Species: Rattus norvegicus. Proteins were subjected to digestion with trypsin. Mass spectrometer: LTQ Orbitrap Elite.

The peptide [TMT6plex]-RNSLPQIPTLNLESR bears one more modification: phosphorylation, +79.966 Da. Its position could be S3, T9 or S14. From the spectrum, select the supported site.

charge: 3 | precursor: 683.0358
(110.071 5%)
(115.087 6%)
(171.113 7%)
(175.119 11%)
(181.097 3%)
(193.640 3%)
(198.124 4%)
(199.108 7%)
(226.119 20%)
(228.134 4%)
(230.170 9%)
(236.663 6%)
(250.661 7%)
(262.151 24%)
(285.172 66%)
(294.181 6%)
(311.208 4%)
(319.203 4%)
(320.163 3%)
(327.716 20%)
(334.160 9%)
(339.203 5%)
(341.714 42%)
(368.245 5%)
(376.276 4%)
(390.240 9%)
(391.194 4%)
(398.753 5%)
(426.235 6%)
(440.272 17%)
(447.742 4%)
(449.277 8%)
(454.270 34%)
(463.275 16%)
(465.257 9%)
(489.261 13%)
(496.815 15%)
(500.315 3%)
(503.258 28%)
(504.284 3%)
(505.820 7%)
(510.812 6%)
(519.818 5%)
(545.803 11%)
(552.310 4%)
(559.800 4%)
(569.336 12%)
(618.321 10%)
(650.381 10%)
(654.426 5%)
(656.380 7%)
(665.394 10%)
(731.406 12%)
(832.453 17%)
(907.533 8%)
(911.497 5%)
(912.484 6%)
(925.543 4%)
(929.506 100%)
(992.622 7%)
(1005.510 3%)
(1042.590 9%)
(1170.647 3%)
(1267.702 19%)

The signal assigned to b6²⁺ at 503.258, y8 at 929.506 and y11 at 1267.702 is compatible with S3 and not with T9. The assignment to S3 agrees with y2 at 262.151, b6²⁺ at 503.258 and y8 at 929.506, while the assignment to S14 does not. Site assignment: S3 ([TMT6plex]-RNS[Phospho]LPQIPTLNLESR).

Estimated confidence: very high
Fragment ions: internal-PT-CO (171.11), y1 (175.12), internal-PT-H2O (181.10), b1²⁺ (193.64), internal-PQ-CO (198.12), internal-PT (199.11), internal-PQ (226.12), internal-LN (228.13), whole tag (230.17), b2²⁺ (250.66), y2 (262.15), b3-H3PO4²⁺ (285.17), b3²⁺ (334.16), internal-LPQ (339.20), b4-H3PO4²⁺ (341.71), b5-H3PO4²⁺ (390.24), y3 (391.19), internal-PTLN (426.24), b6-H3PO4²⁺ (454.27), y8²⁺ (465.26), b2 (500.32), b6²⁺ (503.26), b7-H3PO4²⁺ (510.81), b7²⁺ (559.80), b3-H3PO4 (569.34), y5 (618.32), prec-H3PO4³⁺ (650.38), y6 (731.41), y7 (832.45), b6-H3PO4 (907.53), y8-H2O (911.50), y8-NH3 (912.48), y8 (929.51), b6 (1005.51), y9 (1042.59), y10 (1170.65), y11 (1267.70)